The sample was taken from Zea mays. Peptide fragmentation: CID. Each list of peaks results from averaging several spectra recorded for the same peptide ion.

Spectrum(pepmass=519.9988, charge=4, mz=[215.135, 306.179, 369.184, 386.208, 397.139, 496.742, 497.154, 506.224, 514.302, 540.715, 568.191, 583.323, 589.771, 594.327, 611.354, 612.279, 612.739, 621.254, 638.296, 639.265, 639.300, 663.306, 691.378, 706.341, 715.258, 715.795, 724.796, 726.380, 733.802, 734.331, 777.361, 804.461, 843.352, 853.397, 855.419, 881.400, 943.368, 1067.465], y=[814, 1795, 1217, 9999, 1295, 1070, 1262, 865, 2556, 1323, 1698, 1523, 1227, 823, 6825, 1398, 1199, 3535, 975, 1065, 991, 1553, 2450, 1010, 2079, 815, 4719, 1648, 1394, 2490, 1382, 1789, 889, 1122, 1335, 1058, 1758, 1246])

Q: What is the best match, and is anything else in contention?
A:
* ELSGHDIFADHEDPKPNR [0.99]

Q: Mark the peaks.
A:
a2 215.135
y5²⁺ 306.179
y3 386.208
int. SGHD 397.139
y8²⁺ 496.742
int. DHED 497.154
b5-H2O 506.224
y4 514.302
y10²⁺ 589.771
y5-NH3 594.327
y5 611.354
y16³⁺ 612.279
b6-H2O 621.254
b6 639.265
y11²⁺ 663.306
b13-H2O²⁺ 724.796
y6 726.380
b13²⁺ 733.802
b7-H2O 734.331
y13²⁺ 777.361
y7 855.419
b8-H2O 881.400
b10-H2O 1067.465

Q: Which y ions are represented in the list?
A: y3, y4, y5, y6, y7, y8, y10, y11, y13 and y16.

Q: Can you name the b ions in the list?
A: b6 and b13.

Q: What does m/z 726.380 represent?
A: m/z 726.380 is labelled y6, which refers to the last 6 residues (DPKPNR), charge 1+.